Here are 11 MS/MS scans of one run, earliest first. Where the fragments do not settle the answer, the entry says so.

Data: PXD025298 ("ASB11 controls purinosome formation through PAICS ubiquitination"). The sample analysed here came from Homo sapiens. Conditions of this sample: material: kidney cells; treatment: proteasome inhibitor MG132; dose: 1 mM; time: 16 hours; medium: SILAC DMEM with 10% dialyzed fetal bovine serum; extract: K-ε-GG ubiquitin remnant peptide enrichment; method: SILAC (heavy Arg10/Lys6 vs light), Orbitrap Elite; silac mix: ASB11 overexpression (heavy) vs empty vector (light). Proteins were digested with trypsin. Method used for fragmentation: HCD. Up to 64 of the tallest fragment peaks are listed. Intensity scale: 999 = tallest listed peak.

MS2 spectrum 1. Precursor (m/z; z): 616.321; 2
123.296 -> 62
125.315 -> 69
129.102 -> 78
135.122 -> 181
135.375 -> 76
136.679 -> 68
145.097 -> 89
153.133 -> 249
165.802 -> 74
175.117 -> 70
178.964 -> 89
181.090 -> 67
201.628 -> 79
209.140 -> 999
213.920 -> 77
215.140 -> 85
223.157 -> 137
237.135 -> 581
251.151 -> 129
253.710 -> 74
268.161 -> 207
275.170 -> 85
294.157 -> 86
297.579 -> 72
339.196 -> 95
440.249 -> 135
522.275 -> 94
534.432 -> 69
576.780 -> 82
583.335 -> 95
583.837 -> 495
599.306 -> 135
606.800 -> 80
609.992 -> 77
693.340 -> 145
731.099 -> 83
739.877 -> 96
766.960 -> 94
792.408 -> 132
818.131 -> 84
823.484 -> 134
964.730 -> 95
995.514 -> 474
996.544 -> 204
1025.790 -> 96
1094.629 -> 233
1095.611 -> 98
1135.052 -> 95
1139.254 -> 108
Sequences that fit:
#1 HVGDLGNVTADK(+6)	very high, 99%
Intensity explained: 48%
Neutral mass: 1230.627 Da
Residues whose order the peaks leave open: H1-V2, G6-N7
Labelled peaks: 209.140 a2+, 237.135 b2+, 995.514 y10+, 153.133 y1+, 268.161 y2+, 135.122 y1-H2O+, 693.340 b7+, 440.249 y4+, 823.484 y8+, 792.408 b8+, 339.196 y3+, 522.275 b5+, 294.157 b3+

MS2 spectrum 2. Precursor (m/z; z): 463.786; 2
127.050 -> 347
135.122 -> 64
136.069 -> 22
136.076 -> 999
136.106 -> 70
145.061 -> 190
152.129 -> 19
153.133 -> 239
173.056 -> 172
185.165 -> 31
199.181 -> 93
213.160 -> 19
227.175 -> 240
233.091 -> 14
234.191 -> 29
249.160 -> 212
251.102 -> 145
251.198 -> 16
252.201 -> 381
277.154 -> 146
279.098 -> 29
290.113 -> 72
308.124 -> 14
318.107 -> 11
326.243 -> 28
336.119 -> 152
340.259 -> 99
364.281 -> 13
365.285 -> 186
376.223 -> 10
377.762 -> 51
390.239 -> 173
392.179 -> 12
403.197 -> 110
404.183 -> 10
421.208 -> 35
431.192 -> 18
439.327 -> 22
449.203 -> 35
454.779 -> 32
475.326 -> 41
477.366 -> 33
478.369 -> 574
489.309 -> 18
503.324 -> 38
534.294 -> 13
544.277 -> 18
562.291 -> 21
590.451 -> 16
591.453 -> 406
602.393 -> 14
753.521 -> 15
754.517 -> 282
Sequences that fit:
#1 GDYILIVK(+6)	very high, 99%
Intensity explained: 87%
Neutral mass: 925.557 Da
Residues whose order the peaks leave open: G1-D2
Labelled peaks: 136.076 imm(Y), 478.369 y4+, 591.453 y5+, 252.201 y2+, 754.517 y6+, 227.175 IL internal, 153.133 y1+, 249.160 YI-CO internal, 145.061 a2+, 365.285 y3+, 390.239 YIL internal, 173.056 b2+, 336.119 b3+, 277.154 YI internal, 251.102 DY-CO internal, 340.259 ILI internal, 199.181 IL-CO internal, 136.106 y1-NH3+, 135.122 y1-H2O+, 377.762 y6++, 503.324 YILI internal, 421.208 a4+, 449.203 b4+, 454.779 p-H2O++, 185.165 IV-CO internal, 234.191 y2-H2O+, 279.098 DY internal, 326.243 LIV internal, 439.327 ILIV internal, 562.291 b5+, 213.160 IV internal, 544.277 b5-H2O+, 431.192 b4-H2O+, 308.124 a3+, 534.294 a5+, 392.179 DYI internal, 318.107 b3-H2O+

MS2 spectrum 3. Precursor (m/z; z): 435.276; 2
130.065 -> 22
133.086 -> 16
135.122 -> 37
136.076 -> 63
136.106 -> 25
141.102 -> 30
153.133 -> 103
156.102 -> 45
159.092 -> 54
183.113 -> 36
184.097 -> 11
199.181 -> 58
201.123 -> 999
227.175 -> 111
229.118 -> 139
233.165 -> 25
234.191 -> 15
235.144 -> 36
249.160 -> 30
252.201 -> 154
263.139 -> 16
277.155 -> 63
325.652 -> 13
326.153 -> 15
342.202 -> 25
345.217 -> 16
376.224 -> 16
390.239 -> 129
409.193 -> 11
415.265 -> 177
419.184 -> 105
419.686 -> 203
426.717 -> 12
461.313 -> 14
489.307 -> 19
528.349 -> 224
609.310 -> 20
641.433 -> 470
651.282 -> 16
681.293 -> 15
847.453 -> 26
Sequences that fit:
#1 DIILYVK(+6)	very high, 99%
Intensity explained: 80%
Neutral mass: 868.537 Da
Residues whose order the peaks leave open: D1-I2
Labelled peaks: 201.123 a2+, 641.433 y5+, 528.349 y4+, 415.265 y3+, 252.201 y2+, 229.118 b2+, 390.239 ILY internal, 227.175 II internal, 153.133 y1+, 277.155 LY internal, 136.076 imm(Y), 199.181 II-CO internal, 135.122 y1-H2O+, 235.144 YV-CO internal, 249.160 LY-CO internal, 342.202 b3+, 136.106 y1-NH3+, 489.307 ILYV internal, 263.139 YV internal, 376.224 LYV internal, 234.191 y2-H2O+

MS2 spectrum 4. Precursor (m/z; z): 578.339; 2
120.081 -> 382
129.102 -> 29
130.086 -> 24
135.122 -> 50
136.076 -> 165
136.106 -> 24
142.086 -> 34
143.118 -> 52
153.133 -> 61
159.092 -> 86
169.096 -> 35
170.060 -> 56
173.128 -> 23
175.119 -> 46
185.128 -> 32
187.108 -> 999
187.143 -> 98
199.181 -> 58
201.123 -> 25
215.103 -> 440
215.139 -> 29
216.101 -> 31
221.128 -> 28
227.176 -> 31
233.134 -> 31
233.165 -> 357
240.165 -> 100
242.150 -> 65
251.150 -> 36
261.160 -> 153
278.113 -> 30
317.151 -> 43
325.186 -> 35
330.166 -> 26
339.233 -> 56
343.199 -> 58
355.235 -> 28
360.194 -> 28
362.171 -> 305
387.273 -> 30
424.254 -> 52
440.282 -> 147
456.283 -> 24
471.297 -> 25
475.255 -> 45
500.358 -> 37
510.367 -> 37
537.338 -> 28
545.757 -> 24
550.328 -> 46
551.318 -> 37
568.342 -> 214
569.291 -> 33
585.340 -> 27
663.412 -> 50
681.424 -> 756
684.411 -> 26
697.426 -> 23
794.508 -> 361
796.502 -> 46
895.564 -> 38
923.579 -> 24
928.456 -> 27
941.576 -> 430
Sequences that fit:
#1 DVFIIQTVSK(+6)	very high, 99%
Intensity explained: 79%
Neutral mass: 1154.663 Da
Residues whose order the peaks leave open: D1-V2
Labelled peaks: 187.108 a2+, 681.424 y6+, 215.103 b2+, 941.576 y8+, 120.081 imm(F), 794.508 y7+, 233.165 FI-CO internal, 362.171 b3+, 568.342 y5+, 261.160 FI internal, 440.282 y4+, 240.165 y2+, 242.150 IQ internal, 153.133 y1+, 343.199 IQT internal, 199.181 II-CO internal, 339.233 y3+, 663.412 y6-H2O+, 135.122 y1-H2O+, 550.328 y5-H2O+, 475.255 b4+, 551.318 y5-NH3+, 325.186 IQT-H2O internal, 227.176 II internal, 355.235 IIQ internal, 201.123 TV internal, 471.297 y8++, 456.283 IIQT internal, 136.106 y1-NH3+, 173.128 TV-CO internal

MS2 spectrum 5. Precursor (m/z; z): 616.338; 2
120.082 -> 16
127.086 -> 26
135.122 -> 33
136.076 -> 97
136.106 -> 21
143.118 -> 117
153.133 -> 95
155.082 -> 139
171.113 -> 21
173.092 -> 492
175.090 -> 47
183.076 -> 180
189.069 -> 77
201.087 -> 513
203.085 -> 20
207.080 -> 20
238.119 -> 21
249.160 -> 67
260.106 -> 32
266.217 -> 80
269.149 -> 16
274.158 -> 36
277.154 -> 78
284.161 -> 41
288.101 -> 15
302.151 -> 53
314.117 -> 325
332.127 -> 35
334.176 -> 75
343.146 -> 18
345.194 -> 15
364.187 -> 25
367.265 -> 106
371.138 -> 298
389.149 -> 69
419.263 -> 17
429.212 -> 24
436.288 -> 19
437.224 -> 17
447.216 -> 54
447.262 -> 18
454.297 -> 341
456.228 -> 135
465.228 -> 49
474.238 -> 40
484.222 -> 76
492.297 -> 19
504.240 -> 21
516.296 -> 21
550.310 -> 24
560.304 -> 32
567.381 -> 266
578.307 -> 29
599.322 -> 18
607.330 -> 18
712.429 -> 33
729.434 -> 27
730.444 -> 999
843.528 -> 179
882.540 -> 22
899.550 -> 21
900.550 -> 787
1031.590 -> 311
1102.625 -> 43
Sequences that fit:
#1 EAMGIYISTLK(+6)	very high, 99%
Intensity explained: 88%
Neutral mass: 1230.661 Da
Residues whose order the peaks leave open: none
Labelled peaks: 730.444 y6+, 900.550 y8+, 201.087 b2+, 173.092 a2+, 454.297 y4+, 314.117 b3-H2O+, 1031.590 y9+, 371.138 b4-H2O+, 567.381 y5+, 183.076 b2-H2O+, 843.528 y7+, 143.118 GI-CO internal, 367.265 y3+, 136.076 imm(Y), 153.133 y1+, 266.217 y2+, 277.154 IY internal, 189.069 MG internal, 484.222 b5-H2O+, 334.176 GIY internal, 389.149 b4+, 249.160 IY-CO internal, 302.151 MGI internal, 465.228 YIST internal, 175.090 AM-CO internal, 1102.625 y10+, 332.127 b3+, 712.429 y6-H2O+, 135.122 y1-H2O+, 260.106 AMG internal, 364.187 YIS internal, 882.540 y8-H2O+, 136.106 y1-NH3+, 171.113 GI internal, 516.296 y9++, 203.085 AM internal, 436.288 y4-H2O+, 607.330 p-H2O++, 447.262 GIYI internal

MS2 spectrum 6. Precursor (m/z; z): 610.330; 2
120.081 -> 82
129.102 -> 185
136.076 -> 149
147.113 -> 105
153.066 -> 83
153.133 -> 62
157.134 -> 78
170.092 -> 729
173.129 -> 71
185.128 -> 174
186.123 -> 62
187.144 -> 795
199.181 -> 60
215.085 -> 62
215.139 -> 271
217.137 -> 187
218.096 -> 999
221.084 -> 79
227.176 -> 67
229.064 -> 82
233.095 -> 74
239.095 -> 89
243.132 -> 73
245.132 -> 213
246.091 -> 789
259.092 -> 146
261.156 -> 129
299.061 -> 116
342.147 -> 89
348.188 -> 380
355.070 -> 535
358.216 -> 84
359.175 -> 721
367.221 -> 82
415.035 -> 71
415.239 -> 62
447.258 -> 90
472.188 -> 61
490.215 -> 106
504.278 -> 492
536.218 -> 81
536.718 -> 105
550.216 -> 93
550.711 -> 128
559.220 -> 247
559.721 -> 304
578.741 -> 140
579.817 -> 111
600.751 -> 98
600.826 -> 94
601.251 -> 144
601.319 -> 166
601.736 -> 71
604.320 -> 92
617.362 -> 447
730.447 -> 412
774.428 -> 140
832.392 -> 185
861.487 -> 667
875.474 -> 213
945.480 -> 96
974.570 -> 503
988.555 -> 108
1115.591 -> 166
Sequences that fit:
#1 NMLMLLGVSNK	very high, 99%
Intensity explained: 51%
Neutral mass: 1218.645 Da
Residues whose order the peaks leave open: N1-M2
Labelled peaks: 218.096 a2+, 246.091 b2+, 359.175 b3+, 861.487 y8+, 974.570 y9+, 504.278 y5+, 617.362 y6+, 730.447 y7+, 348.188 y3+, 245.132 ML internal, 217.137 ML-CO internal, 129.102 y1-H2O+, 261.156 y2+, 490.215 b4+, 147.113 y1+, 447.258 y4+, 342.147 b3-NH3+, 358.216 LML internal, 229.064 b2-NH3+, 227.176 LL internal, 415.239 MLLG internal, 199.181 LL-CO internal

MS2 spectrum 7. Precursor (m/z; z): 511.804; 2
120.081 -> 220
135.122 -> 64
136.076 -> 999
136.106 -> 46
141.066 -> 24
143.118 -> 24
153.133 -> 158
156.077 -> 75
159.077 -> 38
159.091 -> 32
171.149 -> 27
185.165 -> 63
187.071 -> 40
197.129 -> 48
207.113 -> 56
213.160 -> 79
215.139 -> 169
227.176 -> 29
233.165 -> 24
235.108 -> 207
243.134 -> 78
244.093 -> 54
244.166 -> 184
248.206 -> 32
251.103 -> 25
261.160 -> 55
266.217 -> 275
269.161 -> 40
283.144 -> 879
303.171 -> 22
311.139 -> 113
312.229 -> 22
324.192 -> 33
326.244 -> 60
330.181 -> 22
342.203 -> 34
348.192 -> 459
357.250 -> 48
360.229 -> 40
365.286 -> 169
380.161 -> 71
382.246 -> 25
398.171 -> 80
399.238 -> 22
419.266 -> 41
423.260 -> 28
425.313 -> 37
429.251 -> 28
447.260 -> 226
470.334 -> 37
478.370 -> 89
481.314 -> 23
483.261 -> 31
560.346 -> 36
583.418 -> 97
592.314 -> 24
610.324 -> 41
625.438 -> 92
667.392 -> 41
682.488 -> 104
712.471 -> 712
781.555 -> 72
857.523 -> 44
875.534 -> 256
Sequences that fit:
#1 FYSFLVLK(+6)	very high, 99%
Intensity explained: 77%
Neutral mass: 1021.593 Da
Residues whose order the peaks leave open: none
Labelled peaks: 136.076 imm(Y), 283.144 a2+, 712.471 y6+, 348.192 SFL internal, 266.217 y2+, 875.534 y7+, 447.260 SFLV internal, 120.081 imm(F), 235.108 SF internal, 365.286 y3+, 153.133 y1+, 311.139 b2+, 625.438 y5+, 478.370 y4+, 398.171 b3+, 213.160 LV internal, 380.161 b3-H2O+, 135.122 y1-H2O+, 185.165 LV-CO internal, 326.244 LVL internal, 207.113 SF-CO internal, 261.160 FL internal, 136.106 y1-NH3+, 857.523 y7-H2O+, 360.229 FLV internal, 248.206 y2-H2O+, 251.103 YS internal, 233.165 FL-CO internal, 330.181 SFL-H2O internal

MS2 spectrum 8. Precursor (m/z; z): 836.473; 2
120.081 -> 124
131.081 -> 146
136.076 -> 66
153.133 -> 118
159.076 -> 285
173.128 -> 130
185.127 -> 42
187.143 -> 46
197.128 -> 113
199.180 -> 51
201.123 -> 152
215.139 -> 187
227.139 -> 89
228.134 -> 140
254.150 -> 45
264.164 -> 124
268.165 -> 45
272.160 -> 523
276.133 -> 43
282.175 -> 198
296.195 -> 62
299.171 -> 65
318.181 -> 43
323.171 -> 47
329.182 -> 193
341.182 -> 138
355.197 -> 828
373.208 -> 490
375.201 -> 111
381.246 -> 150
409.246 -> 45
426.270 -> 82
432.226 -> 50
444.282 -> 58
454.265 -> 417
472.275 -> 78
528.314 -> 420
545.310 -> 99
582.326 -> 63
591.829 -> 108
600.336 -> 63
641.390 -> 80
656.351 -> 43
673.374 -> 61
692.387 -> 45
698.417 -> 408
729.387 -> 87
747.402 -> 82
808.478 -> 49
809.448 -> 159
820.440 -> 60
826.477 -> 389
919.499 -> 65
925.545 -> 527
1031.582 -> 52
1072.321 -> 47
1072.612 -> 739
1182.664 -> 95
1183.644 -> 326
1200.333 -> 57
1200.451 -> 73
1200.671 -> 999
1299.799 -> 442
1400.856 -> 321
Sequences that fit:
#1 SALTVQFVQGIFVEK(+6)	very high, 99%
Intensity explained: 83%
Neutral mass: 1670.931 Da
Residues whose order the peaks leave open: S1-A2
Labelled peaks: 1200.671 y10+, 355.197 b4-H2O+, 1072.612 y9+, 925.545 y8+, 272.160 b3+, 373.208 b4+, 528.314 y4+, 454.265 b5-H2O+, 698.417 y6+, 826.477 y7+, 1183.644 y10-NH3+, 159.076 b2+, 282.175 y2+, 329.182 TVQ internal, 215.139 LT internal, 809.448 y7-NH3+, 201.123 TV internal, 381.246 y3+, 131.081 a2+, 228.134 VQ internal, 173.128 TV-CO internal, 264.164 y2-H2O+, 120.081 imm(F), 153.133 y1+, 197.128 LT-H2O internal, 375.201 VQF internal, 591.829 y10-H2O++, 1182.664 y10-H2O+, 729.387 b7-H2O+, 747.402 b7+, 641.390 y5+, 472.275 b5+, 299.171 QGI internal, 582.326 b6-H2O+, 600.336 b6+, 444.282 a5+, 432.226 FVQG internal, 187.143 LT-CO internal, 692.387 y12-NH3++, 254.150 b3-H2O+, 276.133 QF internal, 318.181 GIF internal, 185.127 AL internal

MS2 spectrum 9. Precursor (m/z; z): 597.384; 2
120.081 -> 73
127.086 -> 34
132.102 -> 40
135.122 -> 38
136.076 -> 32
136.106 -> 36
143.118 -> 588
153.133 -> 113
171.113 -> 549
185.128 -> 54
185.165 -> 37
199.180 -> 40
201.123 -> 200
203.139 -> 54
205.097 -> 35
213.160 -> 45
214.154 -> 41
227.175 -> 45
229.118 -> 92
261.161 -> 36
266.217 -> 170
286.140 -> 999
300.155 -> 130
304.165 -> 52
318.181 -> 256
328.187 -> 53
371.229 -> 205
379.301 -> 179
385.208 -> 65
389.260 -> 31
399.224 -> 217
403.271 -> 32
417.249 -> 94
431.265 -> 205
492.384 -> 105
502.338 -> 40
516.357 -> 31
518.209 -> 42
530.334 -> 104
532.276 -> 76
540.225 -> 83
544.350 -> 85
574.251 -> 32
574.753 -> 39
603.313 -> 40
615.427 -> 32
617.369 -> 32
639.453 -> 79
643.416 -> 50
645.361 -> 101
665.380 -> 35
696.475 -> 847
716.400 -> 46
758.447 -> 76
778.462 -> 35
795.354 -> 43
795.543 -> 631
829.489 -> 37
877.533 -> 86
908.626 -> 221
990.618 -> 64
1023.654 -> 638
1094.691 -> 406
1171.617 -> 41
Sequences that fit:
#1 VADLVGFLLLK(+6)	very high, 99%
Intensity explained: 83%
Neutral mass: 1192.753 Da
Residues whose order the peaks leave open: none
Labelled peaks: 286.140 b3+, 696.475 y6+, 1023.654 y9+, 795.543 y7+, 143.118 a2+, 171.113 b2+, 1094.691 y10+, 318.181 GFL internal, 908.626 y8+, 399.224 b4+, 371.229 a4+, 431.265 GFLL internal, 201.123 DL-CO internal, 379.301 y3+, 266.217 y2+, 300.155 ADL internal, 153.133 y1+, 492.384 y4+, 417.249 LVGF internal, 229.118 DL internal, 639.453 y5+, 120.081 imm(F), 385.208 DLVG internal, 328.187 DLV internal, 304.165 VGF internal, 213.160 LV internal, 227.175 LL internal, 199.180 LL-CO internal, 135.122 y1-H2O+, 185.165 LV-CO internal, 261.161 FL internal, 136.106 y1-NH3+, 205.097 GF internal

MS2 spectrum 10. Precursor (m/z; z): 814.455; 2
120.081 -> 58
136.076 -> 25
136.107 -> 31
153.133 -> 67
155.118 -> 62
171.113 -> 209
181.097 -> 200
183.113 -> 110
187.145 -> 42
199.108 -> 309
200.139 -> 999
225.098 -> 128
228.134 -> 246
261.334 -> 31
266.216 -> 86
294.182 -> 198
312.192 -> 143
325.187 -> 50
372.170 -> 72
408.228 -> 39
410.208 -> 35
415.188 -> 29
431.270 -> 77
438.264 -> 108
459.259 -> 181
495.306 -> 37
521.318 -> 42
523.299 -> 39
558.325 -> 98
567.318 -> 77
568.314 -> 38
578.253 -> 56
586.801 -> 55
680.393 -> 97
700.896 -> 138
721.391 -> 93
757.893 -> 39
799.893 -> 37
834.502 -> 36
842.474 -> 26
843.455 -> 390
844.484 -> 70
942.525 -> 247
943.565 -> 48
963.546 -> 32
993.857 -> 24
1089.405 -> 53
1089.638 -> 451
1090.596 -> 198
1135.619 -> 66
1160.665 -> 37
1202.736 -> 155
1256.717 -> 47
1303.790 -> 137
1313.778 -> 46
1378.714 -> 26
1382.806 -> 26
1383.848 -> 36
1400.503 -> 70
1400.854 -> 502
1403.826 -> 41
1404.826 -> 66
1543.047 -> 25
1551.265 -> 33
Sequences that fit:
#1 NLPTIFVYLEGDIK(+6)	very high, 99%
Intensity explained: 47%
Neutral mass: 1626.895 Da
Residues whose order the peaks leave open: N1-L2, T4-F6, L9-E10, G11-D12
Labelled peaks: 200.139 a2+, 843.455 y7+, 942.525 y8+, 228.134 b2+, 294.182 LPT-H2O internal, 459.259 PTIF internal, 312.192 LPT internal, 700.896 y12++, 438.264 y4+, 558.325 PTIFV internal, 680.393 y6+, 721.391 PTIFVY internal, 266.216 y2+, 153.133 y1+, 120.081 imm(F), 325.187 b3+, 523.299 IFVY internal, 408.228 b4-H2O+, 410.208 FVY internal, 136.107 y1-NH3+, 415.188 LEGD internal, 136.076 imm(Y)

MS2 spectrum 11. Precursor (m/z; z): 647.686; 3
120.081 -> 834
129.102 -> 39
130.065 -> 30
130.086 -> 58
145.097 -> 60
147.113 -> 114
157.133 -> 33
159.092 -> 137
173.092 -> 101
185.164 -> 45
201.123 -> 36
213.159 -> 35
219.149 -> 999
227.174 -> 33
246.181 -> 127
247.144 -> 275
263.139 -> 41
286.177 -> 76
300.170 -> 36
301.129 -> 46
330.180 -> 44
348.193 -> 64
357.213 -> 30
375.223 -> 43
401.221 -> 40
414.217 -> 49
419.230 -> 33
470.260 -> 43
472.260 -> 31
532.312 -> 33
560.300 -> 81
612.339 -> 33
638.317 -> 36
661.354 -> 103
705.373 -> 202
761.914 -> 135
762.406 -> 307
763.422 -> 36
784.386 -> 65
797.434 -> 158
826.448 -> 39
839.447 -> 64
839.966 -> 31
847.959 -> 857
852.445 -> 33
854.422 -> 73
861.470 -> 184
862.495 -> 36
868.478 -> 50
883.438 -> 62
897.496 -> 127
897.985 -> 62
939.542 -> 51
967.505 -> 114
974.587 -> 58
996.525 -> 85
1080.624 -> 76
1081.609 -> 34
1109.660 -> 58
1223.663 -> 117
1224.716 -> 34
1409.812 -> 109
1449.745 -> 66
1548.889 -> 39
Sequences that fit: unassigned
Neutral mass: 1940.036 Da